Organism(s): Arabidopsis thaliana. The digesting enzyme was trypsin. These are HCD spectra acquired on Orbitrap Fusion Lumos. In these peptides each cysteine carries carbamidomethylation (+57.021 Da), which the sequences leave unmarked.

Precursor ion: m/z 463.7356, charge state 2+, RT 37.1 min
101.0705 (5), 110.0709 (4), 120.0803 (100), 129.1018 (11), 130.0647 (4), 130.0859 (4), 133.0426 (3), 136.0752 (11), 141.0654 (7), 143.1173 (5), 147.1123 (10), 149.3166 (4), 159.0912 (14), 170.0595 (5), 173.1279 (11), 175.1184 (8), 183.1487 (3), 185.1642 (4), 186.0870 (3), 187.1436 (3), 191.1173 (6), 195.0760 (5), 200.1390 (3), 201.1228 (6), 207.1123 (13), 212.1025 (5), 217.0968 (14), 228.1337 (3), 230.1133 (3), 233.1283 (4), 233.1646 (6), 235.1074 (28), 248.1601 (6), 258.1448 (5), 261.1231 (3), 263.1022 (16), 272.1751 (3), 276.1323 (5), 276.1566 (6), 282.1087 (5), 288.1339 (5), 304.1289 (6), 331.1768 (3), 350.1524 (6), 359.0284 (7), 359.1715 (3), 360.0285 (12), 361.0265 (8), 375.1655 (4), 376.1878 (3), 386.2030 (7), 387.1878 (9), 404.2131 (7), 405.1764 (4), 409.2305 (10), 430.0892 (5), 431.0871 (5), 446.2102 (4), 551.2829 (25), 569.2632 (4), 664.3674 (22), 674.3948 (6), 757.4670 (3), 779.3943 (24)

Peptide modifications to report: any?
The answer is no.

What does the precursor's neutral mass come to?
Applying (m/z − 1.00728) × 2 yields 925.457 Da.

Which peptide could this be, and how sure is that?
FDIFQEK (0.99)

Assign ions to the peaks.
147.1123 -> y1; 276.1566 -> y2; 404.2131 -> y3; 551.2829 -> y4; 664.3674 -> y5; 779.3943 -> y6; 263.1022 -> b2; 376.1878 -> b3; 129.1018 -> y1-H2O; 130.0859 -> y1-NH3; 258.1448 -> y2-H2O; 386.2030 -> y3-H2O; 387.1878 -> y3-NH3; 235.1074 -> a2; 276.1323 -> int FQ; 405.1764 -> int FQE; 101.0705 -> immonium Q; 120.0803 -> immonium F

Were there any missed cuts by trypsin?
No site was missed.